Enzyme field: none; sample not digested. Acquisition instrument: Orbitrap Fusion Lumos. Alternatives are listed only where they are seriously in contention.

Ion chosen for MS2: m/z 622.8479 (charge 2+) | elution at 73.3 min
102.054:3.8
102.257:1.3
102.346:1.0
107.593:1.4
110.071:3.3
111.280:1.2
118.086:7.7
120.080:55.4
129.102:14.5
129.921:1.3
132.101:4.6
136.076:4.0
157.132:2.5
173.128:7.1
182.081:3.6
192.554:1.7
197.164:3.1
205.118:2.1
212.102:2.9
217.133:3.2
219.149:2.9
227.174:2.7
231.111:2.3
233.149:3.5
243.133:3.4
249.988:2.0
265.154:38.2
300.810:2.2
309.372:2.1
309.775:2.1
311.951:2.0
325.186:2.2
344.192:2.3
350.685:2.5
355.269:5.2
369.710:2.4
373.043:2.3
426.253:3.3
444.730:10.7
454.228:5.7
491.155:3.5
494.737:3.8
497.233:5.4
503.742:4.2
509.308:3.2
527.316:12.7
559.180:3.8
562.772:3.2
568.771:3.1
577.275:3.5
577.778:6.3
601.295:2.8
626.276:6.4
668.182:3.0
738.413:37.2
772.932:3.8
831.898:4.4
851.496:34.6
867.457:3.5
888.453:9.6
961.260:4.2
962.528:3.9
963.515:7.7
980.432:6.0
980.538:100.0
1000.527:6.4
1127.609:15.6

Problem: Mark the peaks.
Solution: 980.538: b9, 120.080: immonium F, 265.154: y2, 738.413: b7, 851.496: b8, 1127.609: b10, 527.316: b5, 118.086: y1, 963.515: b9-NH3, 454.228: internal PNLE, 355.269: b3, 962.528: b9-H2O, 102.054: immonium E, 243.133: internal LE, 426.253: b8++, 509.308: b5-H2O, 212.102: internal PN, 601.295: internal PNLEF, 227.174: internal LI, 369.710: b7++, 325.186: internal PNL

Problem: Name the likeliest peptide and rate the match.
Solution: {"KLIGDPNLEFV": "99%"}

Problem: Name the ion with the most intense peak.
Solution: The ion at m/z 980.538 is b9, corresponding to the first 9 residues (KLIGDPNLE), charge 1+.

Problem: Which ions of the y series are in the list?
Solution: y1 and y2.

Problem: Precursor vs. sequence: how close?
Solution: m/z (calc) = 622.8479; error = 0.0 ppm.